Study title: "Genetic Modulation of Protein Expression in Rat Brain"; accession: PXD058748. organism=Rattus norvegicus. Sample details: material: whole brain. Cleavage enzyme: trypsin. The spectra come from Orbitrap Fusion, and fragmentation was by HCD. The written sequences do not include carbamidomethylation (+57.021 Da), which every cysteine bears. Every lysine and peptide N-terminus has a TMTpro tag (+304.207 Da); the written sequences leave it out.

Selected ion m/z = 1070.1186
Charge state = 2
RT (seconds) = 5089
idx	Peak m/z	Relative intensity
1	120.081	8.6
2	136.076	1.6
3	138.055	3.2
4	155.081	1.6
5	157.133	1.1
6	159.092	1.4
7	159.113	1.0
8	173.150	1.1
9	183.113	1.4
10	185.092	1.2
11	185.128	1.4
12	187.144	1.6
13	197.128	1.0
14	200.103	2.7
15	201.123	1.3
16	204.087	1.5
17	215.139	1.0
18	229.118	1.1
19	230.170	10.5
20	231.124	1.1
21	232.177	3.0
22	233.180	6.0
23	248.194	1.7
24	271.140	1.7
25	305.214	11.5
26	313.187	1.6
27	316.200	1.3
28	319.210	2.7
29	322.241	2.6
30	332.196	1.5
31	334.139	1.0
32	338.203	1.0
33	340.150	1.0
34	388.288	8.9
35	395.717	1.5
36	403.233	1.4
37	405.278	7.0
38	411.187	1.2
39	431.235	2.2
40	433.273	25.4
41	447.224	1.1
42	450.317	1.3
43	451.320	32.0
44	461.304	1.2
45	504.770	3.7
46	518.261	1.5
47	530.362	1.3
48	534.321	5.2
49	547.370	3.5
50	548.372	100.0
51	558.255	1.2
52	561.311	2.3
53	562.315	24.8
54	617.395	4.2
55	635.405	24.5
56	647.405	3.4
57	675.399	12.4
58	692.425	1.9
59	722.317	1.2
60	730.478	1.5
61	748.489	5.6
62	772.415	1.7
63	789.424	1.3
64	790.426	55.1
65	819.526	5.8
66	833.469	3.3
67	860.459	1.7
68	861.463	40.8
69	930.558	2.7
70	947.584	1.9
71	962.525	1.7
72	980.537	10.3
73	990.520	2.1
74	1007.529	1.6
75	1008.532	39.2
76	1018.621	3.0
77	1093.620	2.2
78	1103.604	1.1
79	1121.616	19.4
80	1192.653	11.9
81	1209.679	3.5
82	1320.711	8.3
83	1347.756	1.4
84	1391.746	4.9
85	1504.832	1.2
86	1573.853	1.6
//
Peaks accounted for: {"y1 +K": 451.320, "y2 +P": 548.372, "y3 +S": 635.405, "y4 +L": 748.489, "y5 +A": 819.526, "y6 +Q": 947.584, "y7 +A": 1018.621, "b1 +Q": 433.273, "b2 +E": 562.315, "b3 +L": 675.399, "b4 +D": 790.426, "b5 +A": 861.463, "b6 +F": 1008.532, "b7 +L": 1121.616, "b8 +A": 1192.653, "b9 +Q": 1320.711, "b10 +A": 1391.746, "b11 +L": 1504.832, "y2-H2O": 530.362, "y3-H2O": 617.395, "y4-H2O": 730.478, "y6-NH3": 930.558, "b4-H2O": 772.415, "b6-H2O": 990.520, "b7-H2O": 1103.604, "b12-H2O": 1573.853, "a1": 405.278, "a2": 534.321, "a3": 647.405, "a5": 833.469, "a6": 980.537, "a7": 1093.620, "int LA-CO": 157.133, "int LS-H2O": 183.113, "int SP": 185.092, "int LA": 185.128, "int AQ": 200.103, "int LS": 201.123, "int LD": 229.118, "int AQA": 271.140, "int LAQ": 313.187, "int AFL": 332.196, "int DAF": 334.139, "int AFLA": 403.233, "int LDAF": 447.224, "F immonium": 120.081, "whole tag": 305.214}
Plausible peptides:
1. QELDAFLAQALSPK	99%
Monoisotopic mass: 2138.2233 Da
Matched intensity: 85%
Backbone bonds with an ion: 13 of 13